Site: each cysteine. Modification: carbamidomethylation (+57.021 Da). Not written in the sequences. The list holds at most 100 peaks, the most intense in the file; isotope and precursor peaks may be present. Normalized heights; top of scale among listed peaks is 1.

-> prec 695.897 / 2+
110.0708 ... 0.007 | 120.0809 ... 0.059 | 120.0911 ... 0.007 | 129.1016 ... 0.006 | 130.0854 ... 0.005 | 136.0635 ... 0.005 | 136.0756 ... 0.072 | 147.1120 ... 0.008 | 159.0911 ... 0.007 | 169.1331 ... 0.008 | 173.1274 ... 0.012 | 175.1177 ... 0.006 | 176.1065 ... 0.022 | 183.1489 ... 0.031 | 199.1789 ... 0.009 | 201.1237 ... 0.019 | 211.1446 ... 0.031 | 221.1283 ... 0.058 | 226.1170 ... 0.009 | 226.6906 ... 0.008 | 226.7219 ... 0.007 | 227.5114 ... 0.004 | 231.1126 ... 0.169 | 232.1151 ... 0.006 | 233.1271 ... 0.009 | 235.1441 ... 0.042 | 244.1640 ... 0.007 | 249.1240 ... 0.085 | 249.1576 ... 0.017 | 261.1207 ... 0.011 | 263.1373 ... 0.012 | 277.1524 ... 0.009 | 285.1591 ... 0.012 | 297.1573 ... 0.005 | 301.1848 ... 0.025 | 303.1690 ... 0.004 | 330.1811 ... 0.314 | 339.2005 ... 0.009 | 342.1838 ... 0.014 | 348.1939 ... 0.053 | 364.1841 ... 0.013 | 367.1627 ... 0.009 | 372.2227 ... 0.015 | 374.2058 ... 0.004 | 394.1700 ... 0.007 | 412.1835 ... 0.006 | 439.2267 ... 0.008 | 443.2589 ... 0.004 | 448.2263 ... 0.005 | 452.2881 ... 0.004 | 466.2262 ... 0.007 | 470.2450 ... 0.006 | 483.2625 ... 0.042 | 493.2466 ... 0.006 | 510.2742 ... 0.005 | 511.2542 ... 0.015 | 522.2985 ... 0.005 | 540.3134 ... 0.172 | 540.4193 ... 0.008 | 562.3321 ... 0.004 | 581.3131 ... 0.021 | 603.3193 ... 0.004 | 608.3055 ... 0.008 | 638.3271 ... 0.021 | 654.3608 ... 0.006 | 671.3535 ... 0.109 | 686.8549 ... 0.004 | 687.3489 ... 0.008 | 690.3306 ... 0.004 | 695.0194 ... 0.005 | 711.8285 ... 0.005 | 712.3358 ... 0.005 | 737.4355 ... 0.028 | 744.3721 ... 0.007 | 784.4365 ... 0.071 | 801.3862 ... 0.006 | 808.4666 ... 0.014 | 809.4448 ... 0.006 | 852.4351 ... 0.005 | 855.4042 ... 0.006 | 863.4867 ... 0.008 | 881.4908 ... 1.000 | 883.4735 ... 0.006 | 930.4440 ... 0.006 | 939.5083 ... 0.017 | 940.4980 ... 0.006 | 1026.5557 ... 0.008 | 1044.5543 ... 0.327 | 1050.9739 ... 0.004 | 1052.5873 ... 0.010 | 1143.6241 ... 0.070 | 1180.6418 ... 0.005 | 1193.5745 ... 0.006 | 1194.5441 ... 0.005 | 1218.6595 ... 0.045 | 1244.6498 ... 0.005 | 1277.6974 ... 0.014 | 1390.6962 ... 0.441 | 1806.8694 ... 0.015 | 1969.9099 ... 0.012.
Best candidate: LPQLMAPTPPGLR (probable)
PTMs: none
Theoretical neutral mass: 1389.7802 Da
Backbone bonds with an ion: 7 of 12
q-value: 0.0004
Neutral mass: 1389.779 Da
Residues the ladder does not order: P7-L12
Peaks accounted for: 175.1177: y1, 737.4355: y7, 808.4666: y8, 939.5083: y9, 1052.5873: y10, 1180.6418: y11, 1277.6974: y12, 211.1446: b2, 339.2005: b3, 452.2881: b4, 654.3608: b6, 522.2985: y5-NH3, 183.1489: a2

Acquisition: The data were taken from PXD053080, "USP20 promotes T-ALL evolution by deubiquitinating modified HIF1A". Taxon: Homo sapiens. The sample: material: cell lysate immunoprecipitate; genotype: USP20-Flag overexpression; treatment: anti-Flag (USP20-Flag) pull-down. Protein cleavage by trypsin. The spectra were recorded on Orbitrap Exploris 480. Fragment peaks have been charge-reduced to 1+ wherever their charge could be determined.